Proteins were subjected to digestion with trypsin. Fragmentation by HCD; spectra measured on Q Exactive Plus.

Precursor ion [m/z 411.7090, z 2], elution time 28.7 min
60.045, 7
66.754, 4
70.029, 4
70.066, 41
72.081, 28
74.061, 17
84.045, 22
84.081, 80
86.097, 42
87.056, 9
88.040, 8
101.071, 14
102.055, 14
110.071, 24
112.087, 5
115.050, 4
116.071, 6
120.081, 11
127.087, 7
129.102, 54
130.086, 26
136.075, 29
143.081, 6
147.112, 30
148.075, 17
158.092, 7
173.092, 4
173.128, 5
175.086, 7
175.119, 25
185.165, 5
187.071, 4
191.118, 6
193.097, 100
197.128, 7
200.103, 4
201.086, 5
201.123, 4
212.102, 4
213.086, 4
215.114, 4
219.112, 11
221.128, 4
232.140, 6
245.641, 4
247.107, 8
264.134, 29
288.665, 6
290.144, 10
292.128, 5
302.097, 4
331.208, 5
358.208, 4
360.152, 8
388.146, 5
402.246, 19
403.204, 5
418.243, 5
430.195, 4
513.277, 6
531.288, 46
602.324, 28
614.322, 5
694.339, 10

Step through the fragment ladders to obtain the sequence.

Charge 2+ and m/z 411.7090 put the neutral mass of the precursor at 821.403 Da.

y series, C-terminal residue first, counted from water plus a proton (19.018):
y1 175.119: +156.101 = R
y2 232.140: +57.021 = G
y3 331.208: +99.068 = V
y4 402.246: +71.038 = A
y5 531.288: +129.042 = E
y6 602.324: +71.036 = A
The last y ion falls 220.09 short of MH+, which corresponds to Y with the terminal +57.02

The peptide that matches is [Carbamidomethyl]-YAEAVGR, with a calculated mass of 821.403 Da.

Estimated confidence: probable
Explained peaks: 72.081 immonium V, 84.045 immonium E-18, 102.055 immonium E, 112.087 immonium R-17, 136.075 immonium Y, 158.092 y1-17, 175.119 y1, 193.097 a1, 215.114 y2-17, 232.140 y2, 264.134 a2, 292.128 b2, 331.208 y3, 402.246 y4, 513.277 y5-18, 531.288 y5, 602.324 y6